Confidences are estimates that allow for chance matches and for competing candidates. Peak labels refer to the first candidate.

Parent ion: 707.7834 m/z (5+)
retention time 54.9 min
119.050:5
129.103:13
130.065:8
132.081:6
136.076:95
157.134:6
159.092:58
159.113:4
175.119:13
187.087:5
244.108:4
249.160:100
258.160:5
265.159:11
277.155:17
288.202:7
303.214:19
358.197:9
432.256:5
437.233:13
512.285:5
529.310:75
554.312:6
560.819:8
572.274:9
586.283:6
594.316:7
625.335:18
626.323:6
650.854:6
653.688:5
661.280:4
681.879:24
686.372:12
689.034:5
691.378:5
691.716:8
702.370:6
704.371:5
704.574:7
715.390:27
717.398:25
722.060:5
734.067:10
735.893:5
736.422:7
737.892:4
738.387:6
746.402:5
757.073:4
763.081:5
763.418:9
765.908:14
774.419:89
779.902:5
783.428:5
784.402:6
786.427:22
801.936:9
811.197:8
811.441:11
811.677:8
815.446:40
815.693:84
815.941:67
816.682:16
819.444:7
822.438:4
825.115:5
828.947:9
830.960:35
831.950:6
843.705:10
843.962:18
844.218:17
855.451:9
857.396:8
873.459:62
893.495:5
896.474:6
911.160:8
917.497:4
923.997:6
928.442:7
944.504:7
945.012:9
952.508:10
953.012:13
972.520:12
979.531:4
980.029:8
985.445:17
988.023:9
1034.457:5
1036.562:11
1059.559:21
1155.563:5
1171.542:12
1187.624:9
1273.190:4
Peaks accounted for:
175.119,y(1)
303.214,y(2)
432.256,y(3)
529.310,y(4)
265.159,y(4)^2
715.390,y(5)
358.197,y(5)^2
786.427,y(6)
873.459,y(7)
437.233,y(7)^2
972.520,y(8)
1059.559,y(9)
1187.624,y(10)
594.316,y(10)^2
650.854,y(11)^2
686.372,y(12)^2
828.947,y(14)^2
277.155,b(2)
1034.457,b(8)
689.034,b(16)^3
722.060,b(17)^3
783.428,b(19)^3
512.285,y(4)-17
855.451,y(7)-18
1273.190,b(21)-18^2
249.160,a(2)
136.076,immonium Y
159.092,immonium W
Proposed sequence: YIDENQDRYIKKLAKWVAIQSVSAWPEKR (99%)
Modified residues: none; Error: +0.6 ppm; Matched intensity: 42%; Bond coverage: 16 of 28; Residues the ladder does not order: Y1-I2, D3-R8, Y9-K15

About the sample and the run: Sample source (organism): Homo sapiens. The proteins underwent trypsin digestion. Ions fragmented via HCD.